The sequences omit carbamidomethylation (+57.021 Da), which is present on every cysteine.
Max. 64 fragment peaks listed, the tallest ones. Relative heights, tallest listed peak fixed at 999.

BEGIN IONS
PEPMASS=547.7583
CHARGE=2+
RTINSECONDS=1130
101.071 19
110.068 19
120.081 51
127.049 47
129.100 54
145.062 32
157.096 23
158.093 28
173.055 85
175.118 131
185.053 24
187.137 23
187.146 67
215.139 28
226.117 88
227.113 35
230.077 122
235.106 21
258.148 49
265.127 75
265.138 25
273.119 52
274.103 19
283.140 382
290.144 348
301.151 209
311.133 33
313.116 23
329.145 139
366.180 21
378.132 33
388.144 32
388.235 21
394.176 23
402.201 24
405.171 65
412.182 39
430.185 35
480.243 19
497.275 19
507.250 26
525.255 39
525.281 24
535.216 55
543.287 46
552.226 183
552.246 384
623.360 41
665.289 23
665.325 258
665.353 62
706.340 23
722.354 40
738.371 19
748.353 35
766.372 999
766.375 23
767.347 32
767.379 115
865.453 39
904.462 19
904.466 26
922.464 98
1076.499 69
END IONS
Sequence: GDGVTIFDDR (confident)
Chemical formula: C46H71N13O18
Precursor error: -1.8 ppm
Intensity explained: 69%
Bond coverage: 8 of 9
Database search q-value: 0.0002
Precursor neutral mass: 1093.502 Da
Stretches of unproven order: G1-D2
Ion assignments: y1 at 175.118 | y2 at 290.144 | y3 at 405.171 | y4 at 552.246 | y5 at 665.325 | y6 at 766.372 | y7 at 865.453 | y8 at 922.464 | b2 at 173.055 | b3 at 230.077 | b4 at 329.145 | b5 at 430.185 | b6 at 543.287 | y1-NH3 at 158.093 | y2-NH3 at 273.119 | y3-NH3 at 388.144 | y4-NH3 at 535.216 | y6-H2O at 748.353 | y8-H2O at 904.462 | b4-H2O at 311.133 | b5-H2O at 412.182 | a2 at 145.062 | a4 at 301.151 | a5 at 402.201 | int(GV) at 157.096 | int(TI-CO) at 187.146 | int(TI) at 215.139 | int(FDD) at 378.132 | immonium F at 120.081 | y6+i at 767.379

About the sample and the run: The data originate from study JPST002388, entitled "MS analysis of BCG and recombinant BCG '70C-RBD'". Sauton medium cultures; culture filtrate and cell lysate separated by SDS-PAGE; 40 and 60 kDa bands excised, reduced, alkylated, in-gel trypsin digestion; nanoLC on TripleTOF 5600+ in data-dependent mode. Protein cleavage by trypsin. The data come from TripleTOF 5600.